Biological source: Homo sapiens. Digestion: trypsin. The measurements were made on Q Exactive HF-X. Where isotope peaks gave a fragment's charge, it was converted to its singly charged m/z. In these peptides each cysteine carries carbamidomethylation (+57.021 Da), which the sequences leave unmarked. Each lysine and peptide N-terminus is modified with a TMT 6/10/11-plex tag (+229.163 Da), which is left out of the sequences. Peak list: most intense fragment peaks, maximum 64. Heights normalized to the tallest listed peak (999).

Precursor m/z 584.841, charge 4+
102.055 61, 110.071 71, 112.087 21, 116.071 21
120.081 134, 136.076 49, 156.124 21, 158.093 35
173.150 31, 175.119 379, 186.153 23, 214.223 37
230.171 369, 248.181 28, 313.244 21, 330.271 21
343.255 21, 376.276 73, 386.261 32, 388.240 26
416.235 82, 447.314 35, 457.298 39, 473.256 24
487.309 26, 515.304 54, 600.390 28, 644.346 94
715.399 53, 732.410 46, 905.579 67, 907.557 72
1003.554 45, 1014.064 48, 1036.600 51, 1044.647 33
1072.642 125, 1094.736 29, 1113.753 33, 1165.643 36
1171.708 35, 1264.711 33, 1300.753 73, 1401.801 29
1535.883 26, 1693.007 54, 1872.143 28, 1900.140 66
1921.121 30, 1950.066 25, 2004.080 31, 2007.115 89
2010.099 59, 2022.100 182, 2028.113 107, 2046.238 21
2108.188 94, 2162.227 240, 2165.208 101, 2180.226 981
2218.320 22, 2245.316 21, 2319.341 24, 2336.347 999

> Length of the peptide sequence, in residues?
14 residues.

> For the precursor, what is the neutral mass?
Neutral mass: 2335.335 Da; formula: (m/z − 1.00728) × 4.

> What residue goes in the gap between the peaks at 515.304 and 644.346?
The step is 129.042; glutamate (E) has residue mass 129.043 and matches it.

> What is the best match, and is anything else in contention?
GEVEAKVEELKFDR
Confidence: 99%

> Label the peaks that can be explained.
2336.347 = parent, 175.119 = y1, 230.171 = tag ion, 2162.227 = b13, 120.081 = immonium F, 1072.642 = b6, 644.346 = b4, 416.235 = b2, 1300.753 = b8, 907.557 = y5, 1900.140 = b11, 102.055 = immonium E, 1693.007 = y10, 515.304 = b3, 715.399 = b9++, 1036.600 = y6, 1165.643 = y7, 158.093 = y1-NH3, 1171.708 = b7, 1044.647 = a6, 1264.711 = y8, 1921.121 = y12, 1872.143 = a11, 600.390 = internal ELK, 388.240 = a2, 487.309 = a3, 112.087 = immonium R-NH3